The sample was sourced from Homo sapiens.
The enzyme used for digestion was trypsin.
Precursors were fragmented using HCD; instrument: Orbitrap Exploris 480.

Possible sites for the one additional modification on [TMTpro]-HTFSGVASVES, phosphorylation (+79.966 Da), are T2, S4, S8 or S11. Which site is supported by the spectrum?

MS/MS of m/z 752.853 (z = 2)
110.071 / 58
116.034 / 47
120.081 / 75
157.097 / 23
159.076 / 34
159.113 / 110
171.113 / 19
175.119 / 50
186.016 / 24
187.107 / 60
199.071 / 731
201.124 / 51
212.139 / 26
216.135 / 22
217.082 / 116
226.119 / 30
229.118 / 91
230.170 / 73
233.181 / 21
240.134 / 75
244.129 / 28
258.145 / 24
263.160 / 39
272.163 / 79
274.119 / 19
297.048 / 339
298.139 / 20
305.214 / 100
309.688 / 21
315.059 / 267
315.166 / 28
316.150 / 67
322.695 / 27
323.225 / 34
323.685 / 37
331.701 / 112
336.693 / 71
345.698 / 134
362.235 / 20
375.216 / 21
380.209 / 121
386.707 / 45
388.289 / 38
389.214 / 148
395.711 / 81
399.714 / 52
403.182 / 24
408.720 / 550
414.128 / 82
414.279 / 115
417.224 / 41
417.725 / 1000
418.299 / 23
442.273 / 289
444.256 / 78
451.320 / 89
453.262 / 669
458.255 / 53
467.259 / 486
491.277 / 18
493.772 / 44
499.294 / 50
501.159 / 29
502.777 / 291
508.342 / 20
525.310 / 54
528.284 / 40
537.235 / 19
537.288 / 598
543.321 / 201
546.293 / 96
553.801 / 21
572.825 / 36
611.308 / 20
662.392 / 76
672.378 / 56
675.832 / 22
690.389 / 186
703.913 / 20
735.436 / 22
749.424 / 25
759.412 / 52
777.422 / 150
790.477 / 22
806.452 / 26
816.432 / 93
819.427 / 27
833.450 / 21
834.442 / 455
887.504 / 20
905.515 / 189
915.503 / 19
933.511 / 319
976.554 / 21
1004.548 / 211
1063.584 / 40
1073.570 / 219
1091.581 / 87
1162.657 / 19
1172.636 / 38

Ion(s) y2+ at 315.059, b8++ at 546.293 and b8+ at 1091.581: match for S11, no match for S8. Putting the modification on S11 matches b5++ at 417.725, b6++ at 467.259 and b5+ at 834.442; putting it on S4 does not. Putting the modification on S11 matches b5++ at 417.725, b6++ at 467.259 and b5+ at 834.442; putting it on T2 does not. S11 is the site: [TMTpro]-HTFSGVASVES[Phospho].

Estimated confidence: 99%
Annotated peaks:
- y1+ +S[Phospho], 186.016
- y2+ +E, 315.059
- y3+ +V, 414.128
- y4+ +S, 501.159
- b1+ +[TMTpro]-H, 442.273
- b2+ +T, 543.321
- b3+ +F, 690.389
- b4+ +S, 777.422
- b5+ +G, 834.442
- b5++, 417.725
- b6+ +V, 933.511
- b6++, 467.259
- b7+ +A, 1004.548
- b7++, 502.777
- b8+ +S, 1091.581
- b8++, 546.293
- y2-H3PO4+, 217.082
- y2-H2O+, 297.048
- y3-H3PO4+, 316.150
- y4-H3PO4+, 403.182
- b2-H2O+, 525.310
- b3-H2O+, 672.378
- b4-H2O+, 759.412
- b5-H2O+, 816.432
- b5-H2O++, 408.720
- b6-H2O+, 915.503
- b6-H2O++, 458.255
- b7-H2O++, 493.772
- b8-H2O+, 1073.570
- b8-H2O++, 537.288
- b9-H2O+, 1172.636
- a1+, 414.279
- a3+, 662.392
- a4+, 749.424
- a5+, 806.452
- a6+, 905.515
- a7+, 976.554
- a8+, 1063.584
- internal GV, 157.097
- internal AS, 159.076
- internal SV-CO, 159.113
- internal VA, 171.113
- internal SV, 187.107
- internal VE-CO, 201.124
- internal SGV-H2O, 226.119
- internal VE, 229.118
- internal VAS-H2O, 240.134
- internal SGV, 244.129
- internal VAS, 258.145
- internal SGVA, 315.166
- immonium H, 110.071
- immonium F, 120.081
- tag ion, 305.214